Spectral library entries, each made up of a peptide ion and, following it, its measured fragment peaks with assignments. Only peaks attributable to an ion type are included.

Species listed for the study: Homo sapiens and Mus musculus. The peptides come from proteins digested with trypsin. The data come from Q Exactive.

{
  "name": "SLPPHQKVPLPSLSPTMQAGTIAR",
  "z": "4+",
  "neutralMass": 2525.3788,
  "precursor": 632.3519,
  "productMz": [175.119, 201.124, 246.156, 270.182, 349.703, 359.241, 460.287, 517.310, 588.347, 641.375, 698.401, 699.382, 716.405, 831.470, 840.487, 847.455, 1045.551],
  "ab": [29, 19, 14, 13, 19, 16, 14, 100, 94, 27, 13, 21, 58, 22, 20, 17, 16],
  "assignment": ["y1", "b2", "y2", "a3", "y7-H2O^2+", "y3", "y4", "y5", "y6", "b12^2+", "y7-H2O", "y7-NH3", "y7", "b16-H2O^2+", "b16^2+", "y8", "y10"]
}
Conf.: high, 99%

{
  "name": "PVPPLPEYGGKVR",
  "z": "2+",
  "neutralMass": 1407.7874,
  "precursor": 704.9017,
  "productMz": [136.076, 169.133, 175.119, 183.149, 195.113, 197.128, 211.144, 308.196, 453.245, 509.787, 558.313, 598.330, 606.840, 679.387, 905.483, 1018.567, 1115.619, 1212.674],
  "ab": [1, 7, 2, 2, 2, 5, 2, 8, 8, 2, 4, 2, 100, 2, 15, 2, 8, 6],
  "assignment": ["Y immonium", "a2", "y1", "internal PL-CO", "internal PP", "b2", "internal PL", "internal PPL", "y8^2+", "y9^2+", "y10^2+", "y11-NH3^2+", "y11^2+", "y6", "y8", "y9", "y10", "y11"]
}
Conf.: high, 99%

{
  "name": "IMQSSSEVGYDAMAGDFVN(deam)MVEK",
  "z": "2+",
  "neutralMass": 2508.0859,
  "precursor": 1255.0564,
  "productMz": [216.098, 217.137, 245.131, 258.145, 260.106, 276.157, 346.141, 347.137, 373.189, 375.223, 391.147, 460.221, 506.263, 529.246, 621.299, 720.370, 745.311, 763.333, 844.390, 862.393, 867.430, 982.449, 1039.477, 1110.511, 1241.535, 1312.597, 1427.618, 1590.690, 1629.717, 1647.712, 1746.770, 1875.827, 1962.858, 2049.883, 2050.888, 2136.894],
  "ab": [14, 22, 14, 13, 23, 16, 6, 8, 24, 14, 9, 6, 17, 6, 23, 9, 9, 10, 7, 10, 23, 15, 35, 39, 24, 30, 35, 20, 7, 100, 32, 12, 16, 8, 11, 12],
  "assignment": ["internal QS", "a2", "b2", "y2-H2O", "internal MQ", "y2", "internal VN(deam)M", "internal MQS", "b3", "y3", "internal SSSE", "b4", "y4", "b5-H2O", "y5", "y6", "b7-H2O", "b7", "b8-H2O", "b8", "y7", "y8", "y9", "y10", "y11", "y12", "y13", "y14", "y15-H2O", "y15", "y16", "y17", "y18", "y19", "y19 M+1", "y20"]
}
Conf.: high, 98%